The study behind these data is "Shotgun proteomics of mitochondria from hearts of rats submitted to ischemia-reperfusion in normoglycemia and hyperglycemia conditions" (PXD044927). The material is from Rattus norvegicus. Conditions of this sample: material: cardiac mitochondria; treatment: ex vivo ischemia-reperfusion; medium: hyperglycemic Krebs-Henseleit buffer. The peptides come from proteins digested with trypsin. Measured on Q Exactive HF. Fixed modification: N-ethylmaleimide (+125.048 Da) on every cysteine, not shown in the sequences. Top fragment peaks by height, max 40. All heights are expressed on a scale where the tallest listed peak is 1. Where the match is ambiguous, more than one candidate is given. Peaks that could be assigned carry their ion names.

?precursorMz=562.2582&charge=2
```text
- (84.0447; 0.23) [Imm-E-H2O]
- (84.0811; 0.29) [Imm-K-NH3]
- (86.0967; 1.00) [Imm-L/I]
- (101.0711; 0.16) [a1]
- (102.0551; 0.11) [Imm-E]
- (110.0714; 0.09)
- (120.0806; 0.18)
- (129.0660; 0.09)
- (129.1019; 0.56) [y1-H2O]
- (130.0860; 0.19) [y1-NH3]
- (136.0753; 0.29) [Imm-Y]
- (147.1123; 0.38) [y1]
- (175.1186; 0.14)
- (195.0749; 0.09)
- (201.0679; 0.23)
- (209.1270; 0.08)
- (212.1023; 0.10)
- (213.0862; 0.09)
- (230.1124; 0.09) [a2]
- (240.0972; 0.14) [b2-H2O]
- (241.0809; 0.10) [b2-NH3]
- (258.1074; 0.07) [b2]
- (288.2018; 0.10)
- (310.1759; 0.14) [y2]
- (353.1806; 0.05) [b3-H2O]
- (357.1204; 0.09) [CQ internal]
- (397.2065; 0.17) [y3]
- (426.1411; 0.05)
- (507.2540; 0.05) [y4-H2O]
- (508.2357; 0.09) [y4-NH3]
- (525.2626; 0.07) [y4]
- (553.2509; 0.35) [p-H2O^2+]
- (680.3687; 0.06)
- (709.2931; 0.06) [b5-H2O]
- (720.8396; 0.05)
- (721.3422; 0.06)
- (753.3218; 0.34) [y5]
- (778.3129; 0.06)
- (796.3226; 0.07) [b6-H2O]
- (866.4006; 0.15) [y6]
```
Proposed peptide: QEICQSYK [99%]
Formula: C48H74N12O17S
Monoisotopic mass: 1122.5016 Da
Precursor error: +0.3 ppm
Backbone bonds with an ion: 6 of 7
Order taken from the database: Q1-E2